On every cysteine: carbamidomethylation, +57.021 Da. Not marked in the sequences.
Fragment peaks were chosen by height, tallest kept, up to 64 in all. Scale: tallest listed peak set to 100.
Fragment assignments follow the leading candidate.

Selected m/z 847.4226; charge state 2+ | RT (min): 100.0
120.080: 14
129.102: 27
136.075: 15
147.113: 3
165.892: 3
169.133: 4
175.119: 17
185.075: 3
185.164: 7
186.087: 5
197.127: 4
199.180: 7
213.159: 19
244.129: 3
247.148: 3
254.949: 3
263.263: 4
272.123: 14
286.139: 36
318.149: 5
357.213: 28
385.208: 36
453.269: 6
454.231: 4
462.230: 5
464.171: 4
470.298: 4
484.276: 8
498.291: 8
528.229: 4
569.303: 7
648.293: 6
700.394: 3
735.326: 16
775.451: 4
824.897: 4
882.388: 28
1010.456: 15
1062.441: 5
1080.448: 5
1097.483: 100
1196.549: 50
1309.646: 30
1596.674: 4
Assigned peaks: 175.119 y1 +R, 462.230 y4 +SAE, 648.293 y6 +GE, 735.326 y7 +S, 882.388 y8 +F, 1010.456 y9 +Q, 1097.483 y10 +S, 1196.549 y11 +V, 1309.646 y12 +L, 286.139 b3 +IGD, 385.208 b4 +V, 498.291 b5 +L, 1080.448 y10-NH3, 357.213 a4, 470.298 a5, 185.164 internal-VL-CO, 213.159 internal-VL, 272.123 internal-GDV, 120.080 imm F
Candidate: IGDVLVSQFSGESAER (prob. 99%)
Mods: none; Molecular formula: C72H116N20O27; Calculated mass: 1692.8319 Da; Precursor mass error: -0.7 ppm; Explained intensity: 75%; Backbone bonds with an ion: 10 of 15; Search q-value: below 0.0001; Source protein: A-kinase anchor protein 13 (Akap13, E9Q394); Protein positions: 2040-2055; Measured neutral mass: 1692.831 Da

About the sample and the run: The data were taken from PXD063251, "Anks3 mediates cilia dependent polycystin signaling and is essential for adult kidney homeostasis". Source organism: Mus musculus. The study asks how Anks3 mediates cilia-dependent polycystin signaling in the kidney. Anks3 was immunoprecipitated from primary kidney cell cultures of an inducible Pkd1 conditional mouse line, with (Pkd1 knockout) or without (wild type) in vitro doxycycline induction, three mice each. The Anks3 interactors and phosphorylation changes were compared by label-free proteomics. Sample conditions: strain: Pkd1 flox/flox; Pax8rtTA; TetOCre; material: primary kidney cell culture; extract: anti-Anks3 immunoprecipitate, 75 kDa gel band. Proteins were subjected to digestion with trypsin. Spectra were acquired on Q Exactive Plus.